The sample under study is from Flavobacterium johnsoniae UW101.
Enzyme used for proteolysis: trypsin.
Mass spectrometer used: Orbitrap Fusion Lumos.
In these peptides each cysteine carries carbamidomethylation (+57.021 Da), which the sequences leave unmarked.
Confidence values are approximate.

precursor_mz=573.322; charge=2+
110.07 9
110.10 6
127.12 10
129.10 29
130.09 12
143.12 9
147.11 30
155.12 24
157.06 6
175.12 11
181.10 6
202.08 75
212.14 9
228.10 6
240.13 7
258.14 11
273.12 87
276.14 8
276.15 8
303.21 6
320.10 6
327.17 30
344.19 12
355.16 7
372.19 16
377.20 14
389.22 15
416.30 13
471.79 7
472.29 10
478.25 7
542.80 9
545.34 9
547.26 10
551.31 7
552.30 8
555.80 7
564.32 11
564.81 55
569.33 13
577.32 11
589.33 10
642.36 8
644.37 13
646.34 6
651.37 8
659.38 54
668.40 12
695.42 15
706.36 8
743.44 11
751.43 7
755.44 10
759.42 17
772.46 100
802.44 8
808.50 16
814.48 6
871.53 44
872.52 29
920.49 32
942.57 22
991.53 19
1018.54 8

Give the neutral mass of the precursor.
A neutral mass of 1144.629 Da follows from (m/z − 1.00728) × 2.

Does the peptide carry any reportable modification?
Yes. Modification entry: an acetaldehyde adduct on the N-terminus.

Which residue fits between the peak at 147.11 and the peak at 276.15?
Gap 129.04: glutamate (E), residue mass 129.04.

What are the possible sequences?
[Delta:H(2)C(2)]-KATIEVTTEK (fairly high, 90%)

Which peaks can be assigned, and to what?
127.12 a1, 129.10 y1-H2O, 130.09 y1-NH3, 147.11 y1, 155.12 b1, 258.14 y2-H2O, 276.15 y2, 377.20 y3, 478.25 y4, 551.31 b5-H2O, 552.30 b5-NH3, 564.32 parent-H2O^2, 564.81 parent-NH3^2, 569.33 b5, 577.32 y5, 651.37 b6-NH3, 668.40 b6, 706.36 y6, 751.43 b7-H2O, 920.49 y8, 991.53 y9